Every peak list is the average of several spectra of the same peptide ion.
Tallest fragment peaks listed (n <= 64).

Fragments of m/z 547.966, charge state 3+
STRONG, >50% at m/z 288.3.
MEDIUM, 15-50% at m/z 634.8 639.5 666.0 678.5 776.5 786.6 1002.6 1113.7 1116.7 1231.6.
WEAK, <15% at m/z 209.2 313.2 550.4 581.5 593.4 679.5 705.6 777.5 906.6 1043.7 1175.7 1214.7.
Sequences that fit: {"VVLVDNTDFLKELH": "good, 90%"}
Elemental formula: C75H120N18O23
Bonds covered: 5 of 13
Order taken from the database: V1-L3, D5-N6, T7-D8, L10-H14
Peak labels: 639.5 = y5; 666.0 = y11++; 678.5 = b12-H2O++; 786.6 = y6; 1002.6 = y8; 1116.7 = y9 or b10; 1214.7 = y10-NH3; 1231.6 = y10

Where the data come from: Sampled organism(s): Zea mays. Fragmentation = HCD. Expect fragment mass errors of up to 0.5 m/z.